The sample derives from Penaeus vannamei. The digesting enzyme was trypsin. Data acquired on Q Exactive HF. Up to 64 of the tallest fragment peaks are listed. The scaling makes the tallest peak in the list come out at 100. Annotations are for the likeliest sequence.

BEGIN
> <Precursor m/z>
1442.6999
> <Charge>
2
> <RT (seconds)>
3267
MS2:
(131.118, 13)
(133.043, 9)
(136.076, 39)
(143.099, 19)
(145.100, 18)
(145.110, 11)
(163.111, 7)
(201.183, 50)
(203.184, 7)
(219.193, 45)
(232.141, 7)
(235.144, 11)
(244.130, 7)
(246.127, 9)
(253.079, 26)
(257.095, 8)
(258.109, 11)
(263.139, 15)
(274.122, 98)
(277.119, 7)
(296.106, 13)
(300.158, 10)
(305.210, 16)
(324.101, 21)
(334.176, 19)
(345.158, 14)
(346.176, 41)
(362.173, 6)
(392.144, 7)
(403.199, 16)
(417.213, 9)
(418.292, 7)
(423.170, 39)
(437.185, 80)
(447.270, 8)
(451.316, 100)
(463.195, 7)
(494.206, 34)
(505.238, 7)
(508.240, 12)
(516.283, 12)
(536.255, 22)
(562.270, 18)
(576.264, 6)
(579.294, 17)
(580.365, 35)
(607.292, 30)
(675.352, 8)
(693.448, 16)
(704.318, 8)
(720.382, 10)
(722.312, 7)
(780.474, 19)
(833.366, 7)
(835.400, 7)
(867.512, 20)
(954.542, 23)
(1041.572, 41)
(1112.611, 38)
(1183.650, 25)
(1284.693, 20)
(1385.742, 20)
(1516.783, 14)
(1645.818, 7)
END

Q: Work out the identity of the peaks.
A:
ion	m/z
immonium C(cam)	133.043
immonium Y	136.076
internal YV-CO	235.144
internal TAA	244.130
a2	246.127
internal EQ	258.109
internal YV	263.139
b2	274.122
internal FE	277.119
internal C(+57.02)Y-CO	296.106
internal ALD	300.158
intact tag	305.210
internal C(+57.02)Y	324.101
internal YVA	334.176
internal DFE	392.144
internal C(+57.02)YV	423.170
b3	437.185
y1	451.316
internal C(+57.02)YVA	494.206
b4	536.255
a5	579.294
y2	580.365
b5	607.292
y3	693.448
b6	720.382
y4	780.474
b7	835.400
y5	867.512
y6	954.542
y7	1041.572
y8	1112.611
y9	1183.650
y10	1284.693
y11	1385.742
y12	1516.783
y13	1645.818

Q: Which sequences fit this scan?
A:
#1 LC(+57.02)YVALDFEQEMTTAASSSSLEK(+304.21) (0.99)

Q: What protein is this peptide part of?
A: Tyrosine decarboxylase (A0A8F6U9R9), residues 620 to 642; number of other genes with the same peptide: 5.

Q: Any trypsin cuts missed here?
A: No missed sites.

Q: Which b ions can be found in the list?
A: b2, b3, b4, b5, b6 and b7.